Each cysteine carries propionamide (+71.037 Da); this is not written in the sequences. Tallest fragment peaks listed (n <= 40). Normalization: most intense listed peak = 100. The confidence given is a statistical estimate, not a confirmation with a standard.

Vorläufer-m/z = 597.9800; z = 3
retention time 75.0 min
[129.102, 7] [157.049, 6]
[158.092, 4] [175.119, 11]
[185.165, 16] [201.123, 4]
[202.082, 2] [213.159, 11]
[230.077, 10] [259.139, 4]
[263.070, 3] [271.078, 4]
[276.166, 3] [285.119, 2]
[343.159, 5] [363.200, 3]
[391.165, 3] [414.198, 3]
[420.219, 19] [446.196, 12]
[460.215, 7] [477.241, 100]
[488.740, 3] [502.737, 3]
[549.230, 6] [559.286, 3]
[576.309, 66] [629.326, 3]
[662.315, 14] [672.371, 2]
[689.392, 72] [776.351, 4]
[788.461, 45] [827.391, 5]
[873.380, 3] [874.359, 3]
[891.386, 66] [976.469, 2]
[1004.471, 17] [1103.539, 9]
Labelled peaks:
| m/z | ion |
|---|---|
| 158.092 | y1-NH3 |
| 175.119 | y1 |
| 185.165 | IV-CO internal |
| 202.082 | GGS internal |
| 213.159 | IV internal |
| 230.077 | ND internal |
| 259.139 | y2-NH3 |
| 263.070 | b2 |
| 276.166 | y2 |
| 343.159 | IND internal |
| 363.200 | y3 |
| 391.165 | b3 |
| 414.198 | b4-CH4SO |
| 420.219 | y4 |
| 446.196 | b8 2+ |
| 460.215 | y5-NH3 |
| 477.241 | y5 |
| 502.737 | b9 2+ |
| 549.230 | b5 |
| 559.286 | y6-NH3 |
| 576.309 | y6 |
| 662.315 | b6 |
| 672.371 | y7-NH3 |
| 689.392 | y7 |
| 788.461 | y8 |
| 827.391 | b8-CH4SO |
| 873.380 | b8-H2O |
| 874.359 | b8-NH3 |
| 891.386 | b8 |
| 976.469 | a9 |
| 1004.471 | b9 |
| 1103.539 | b10 |
Leading candidate: M(ox)DKSAINDIVLVGGSTR [almost certain]
Monoisotopic mass: 1790.9196 Da
Error: -0.8 ppm
Matched intensity: 94%
Bond coverage: 13 of 16
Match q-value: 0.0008
Protein match: Heat shock 70 kDa protein cognate 4 (A0A8R2A6W2)
Protein positions: 327-343
Protein's organism: Acyrthosiphon pisum

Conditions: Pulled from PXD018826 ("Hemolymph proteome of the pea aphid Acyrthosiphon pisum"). Species: Acyrthosiphon pisum. Conditions of this sample: strain: LL01; material: hemolymph; extract: hemolymph supernatant, 2D gel spot, trypsin digest; fraction: 2D gel spot 7. Enzyme used for proteolysis: trypsin. The mass spectrometer was Q Exactive.